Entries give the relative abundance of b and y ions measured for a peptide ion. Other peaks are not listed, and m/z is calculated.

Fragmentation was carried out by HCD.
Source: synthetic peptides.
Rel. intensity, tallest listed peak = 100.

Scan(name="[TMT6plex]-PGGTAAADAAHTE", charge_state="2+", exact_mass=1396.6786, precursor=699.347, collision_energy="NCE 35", ms2={148.06: (1, "y1"), 249.11: (8, "y2"), 384.24: (3, "b2"), 386.17: (39, "y3"), 441.27: (3, "b3"), 457.20: (5, "y4"), 528.24: (6, "y5"), 542.31: (5, "b4"), 575.30: (26, "b11(2+)"), 613.35: (14, "b5"), 625.82: (26, "b12(2+)"), 643.27: (2, "y6"), 684.39: (19, "b6"), 714.31: (2, "y7"), 755.42: (10, "b7"), 870.45: (56, "b8"), 941.49: (44, "b9"), 1012.53: (100, "b10")})

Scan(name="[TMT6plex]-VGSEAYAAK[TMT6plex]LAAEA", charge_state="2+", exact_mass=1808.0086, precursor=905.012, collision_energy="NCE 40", ms2={329.24: (94, "b1"), 386.26: (50, "b2"), 473.29: (41, "b3"), 602.33: (100, "b4"), 604.35: (4, "y10(2+)"), 668.39: (97, "b9(2+)"), 673.37: (93, "b5"), 724.93: (47, "b10(2+)"), 760.45: (36, "b11(2+)"), 795.97: (8, "b12(2+)"), 831.51: (21, "y6"), 836.44: (73, "b6"), 860.49: (7, "b13(2+)"), 902.55: (18, "y7"), 907.47: (65, "b7"), 973.59: (11, "y8"), 978.51: (41, "b8"), 1136.65: (7, "y9"), 1207.69: (6, "y10"), 1480.78: (5, "y13")})

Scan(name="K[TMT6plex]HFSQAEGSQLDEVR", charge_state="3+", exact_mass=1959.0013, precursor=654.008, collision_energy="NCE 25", ms2={175.12: (12, "y1"), 248.17: (30, "b2(2+)"), 274.19: (18, "y2"), 321.70: (90, "b3(2+)"), 365.22: (45, "b4(2+)"), 403.23: (14, "y3"), 429.25: (58, "b5(2+)"), 464.76: (89, "b6(2+)"), 495.32: (62, "b2"), 518.26: (14, "y4"), 529.29: (100, "b7(2+)"), 557.80: (23, "b8(2+)"), 601.31: (12, "b9(2+)"), 616.30: (10, "y11(2+)"), 631.34: (18, "y5"), 659.82: (4, "y12(2+)"), 665.34: (16, "b10(2+)"), 721.88: (10, "b11(2+)"), 729.42: (7, "b4"), 733.35: (18, "y13(2+)"), 759.40: (14, "y6"), 779.40: (14, "b12(2+)"), 843.92: (20, "b13(2+)"), 846.43: (19, "y7"), 893.45: (8, "b14(2+)"), 903.45: (82, "y8"), 1032.50: (68, "y9"), 1103.53: (56, "y10"), 1231.59: (21, "y11"), 1318.62: (32, "y12"), 1465.69: (6, "y13")})

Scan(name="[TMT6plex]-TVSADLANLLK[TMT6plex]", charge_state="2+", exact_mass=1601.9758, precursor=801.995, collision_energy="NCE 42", ms2={331.22: (95, "b1"), 376.28: (91, "y1"), 430.29: (41, "b2"), 489.36: (36, "y2"), 517.32: (31, "b3"), 588.36: (13, "b4"), 602.44: (16, "y3"), 703.38: (100, "b5"), 716.49: (16, "y4"), 787.52: (12, "y5"), 816.47: (25, "b6"), 887.50: (21, "b7"), 900.61: (10, "y6"), 1001.55: (22, "b8"), 1015.63: (4, "y7"), 1086.67: (5, "y8"), 1114.63: (8, "b9"), 1173.70: (5, "y9"), 1227.71: (2, "b10"), 1272.77: (3, "y10")})

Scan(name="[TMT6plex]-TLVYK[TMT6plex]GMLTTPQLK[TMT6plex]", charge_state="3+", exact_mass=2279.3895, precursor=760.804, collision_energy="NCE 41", ms2={331.22: (39, "b1"), 357.74: (7, "y4(2+)"), 376.28: (89, "y1"), 444.30: (48, "b2"), 489.36: (41, "y2"), 532.35: (19, "b5(2+)"), 543.37: (50, "b3"), 560.86: (27, "b6(2+)"), 617.42: (15, "y3"), 626.38: (45, "b7(2+)"), 682.92: (30, "b8(2+)"), 706.43: (17, "b4"), 714.47: (100, "y4"), 733.45: (24, "b9(2+)"), 783.97: (11, "b10(2+)"), 787.99: (5, "y10(2+)"), 815.52: (21, "y5"), 869.52: (8, "y11(2+)"), 916.57: (18, "y6"), 1029.65: (5, "y7"), 1120.71: (4, "b6"), 1160.69: (4, "y8"), 1217.71: (6, "y9"), 1251.75: (5, "b7")})

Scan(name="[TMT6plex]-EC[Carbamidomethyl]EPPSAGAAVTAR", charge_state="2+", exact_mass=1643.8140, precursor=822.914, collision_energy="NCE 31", ms2={175.12: (11, "y1"), 246.16: (2, "y2"), 347.20: (3, "y3"), 359.21: (20, "b1"), 446.27: (2, "y4"), 499.27: (6, "y11(2+)"), 517.31: (2, "y5"), 519.24: (13, "b2"), 645.37: (5, "y7"), 648.29: (82, "b3"), 716.40: (3, "y8"), 745.34: (10, "b4"), 803.44: (2, "y9"), 900.49: (11, "y10"), 929.42: (4, "b6"), 997.54: (100, "y11"), 1000.46: (4, "b7"), 1057.48: (4, "b8"), 1126.59: (9, "y12"), 1128.52: (5, "b9"), 1199.56: (9, "b10"), 1286.62: (18, "y13"), 1298.62: (7, "b11"), 1399.67: (4, "b12"), 1470.71: (5, "b13")})

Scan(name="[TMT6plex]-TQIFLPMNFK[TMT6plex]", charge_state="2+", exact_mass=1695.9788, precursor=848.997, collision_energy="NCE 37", ms2={331.22: (25, "b1"), 376.28: (36, "y1"), 459.28: (58, "b2"), 523.34: (17, "y2"), 572.36: (53, "b3"), 637.39: (18, "y3"), 719.43: (79, "b4"), 768.43: (6, "y4"), 832.51: (51, "b5"), 865.48: (100, "y5"), 929.57: (2, "b6"), 978.56: (19, "y6"), 1060.61: (3, "b7"), 1125.63: (16, "y7"), 1174.65: (4, "b8"), 1238.72: (6, "y8"), 1321.72: (2, "b9"), 1366.78: (4, "y9")})

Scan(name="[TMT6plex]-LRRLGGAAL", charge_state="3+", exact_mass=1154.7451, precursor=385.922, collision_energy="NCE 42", ms2={132.10: (100, "y1"), 203.14: (14, "y2"), 250.18: (9, "b2(2+)"), 328.23: (9, "b3(2+)"), 343.25: (12, "b1"), 413.28: (31, "b5(2+)"), 441.80: (83, "b6(2+)"), 477.31: (25, "b7(2+)"), 512.83: (1, "b8(2+)"), 882.58: (4, "b6"), 953.62: (2, "b7")})

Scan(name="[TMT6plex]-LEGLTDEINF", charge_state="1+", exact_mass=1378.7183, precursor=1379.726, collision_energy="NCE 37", ms2={343.25: (31, "b1"), 472.30: (45, "b2"), 529.32: (50, "b3"), 642.40: (32, "b4"), 743.45: (12, "b5"), 858.48: (100, "b6"), 987.52: (53, "b7"), 1100.60: (7, "b8"), 1214.65: (4, "b9")})